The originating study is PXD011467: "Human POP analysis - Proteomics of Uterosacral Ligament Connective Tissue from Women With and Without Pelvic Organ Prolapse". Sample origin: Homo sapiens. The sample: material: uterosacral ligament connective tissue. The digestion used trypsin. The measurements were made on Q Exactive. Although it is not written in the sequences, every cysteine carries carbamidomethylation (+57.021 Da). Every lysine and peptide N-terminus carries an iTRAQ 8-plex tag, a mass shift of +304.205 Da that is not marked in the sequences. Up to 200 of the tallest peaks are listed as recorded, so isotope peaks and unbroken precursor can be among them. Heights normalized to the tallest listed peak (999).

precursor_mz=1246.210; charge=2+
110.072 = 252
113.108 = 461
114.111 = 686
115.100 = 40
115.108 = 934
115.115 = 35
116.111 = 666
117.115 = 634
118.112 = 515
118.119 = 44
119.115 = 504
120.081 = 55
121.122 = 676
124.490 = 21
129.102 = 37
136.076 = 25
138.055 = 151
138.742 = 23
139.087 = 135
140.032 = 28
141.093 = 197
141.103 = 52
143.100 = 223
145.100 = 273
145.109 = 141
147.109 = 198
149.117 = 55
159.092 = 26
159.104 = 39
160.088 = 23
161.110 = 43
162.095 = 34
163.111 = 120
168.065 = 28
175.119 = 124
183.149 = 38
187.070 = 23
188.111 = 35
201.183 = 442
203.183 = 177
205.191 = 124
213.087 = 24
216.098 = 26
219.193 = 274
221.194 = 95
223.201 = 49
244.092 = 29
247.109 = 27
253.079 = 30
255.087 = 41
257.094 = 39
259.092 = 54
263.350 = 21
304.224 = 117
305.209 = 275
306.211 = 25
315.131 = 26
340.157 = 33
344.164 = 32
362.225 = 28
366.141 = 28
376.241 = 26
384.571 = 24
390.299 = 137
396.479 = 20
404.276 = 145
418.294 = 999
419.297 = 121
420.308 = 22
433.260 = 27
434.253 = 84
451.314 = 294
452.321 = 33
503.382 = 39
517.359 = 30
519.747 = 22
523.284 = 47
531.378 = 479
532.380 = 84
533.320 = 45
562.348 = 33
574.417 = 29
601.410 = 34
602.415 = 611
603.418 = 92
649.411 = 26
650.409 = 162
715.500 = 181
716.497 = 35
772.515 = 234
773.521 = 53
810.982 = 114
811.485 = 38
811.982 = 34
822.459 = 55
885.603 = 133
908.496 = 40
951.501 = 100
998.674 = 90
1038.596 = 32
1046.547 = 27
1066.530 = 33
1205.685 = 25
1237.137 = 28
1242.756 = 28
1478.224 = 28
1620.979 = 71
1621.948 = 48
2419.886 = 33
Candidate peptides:
#1 ILAIGLINEALDEGDAQK 0.99
Chemical formula: C96[13C]14H187N27[15N]2O35; Share of listed intensity explained: 65%; Bond coverage: 12 of 17; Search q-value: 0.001; Source protein: Ras GTPase-activating-like protein IQGAP1 (IQGAP1, P46940); Protein positions: 539-556; Organism: Homo sapiens; Measured neutral mass: 2490.405 Da
Peak identities: b1 = 418.294, reporter = 115.108, reporter = 114.111, reporter = 121.122, reporter = 116.111, reporter = 117.115, b3 = 602.415, reporter = 118.112, reporter = 119.115, b2 = 531.378, reporter = 113.108, y1 = 451.314, tag ion = 305.209, b5 = 772.515, b4 = 715.500, y3 = 650.409, a1 = 390.299, b6 = 885.603, b1 iso1 = 419.297, y6 = 951.501, b3 iso1 = 603.418, b7 = 998.674, b2 iso1 = 532.380, y5 = 822.459, b5 iso1 = 773.521, reporter = 118.119, a2 = 503.382, reporter = 115.115, y1 iso1 = 452.321, y7 = 1066.530, y2-NH3 = 562.348, a3 = 574.417, int. NE = 244.092, int. NE-CO = 216.098, int. NEA = 315.131, tag ion iso1 = 306.211, int. EG = 187.070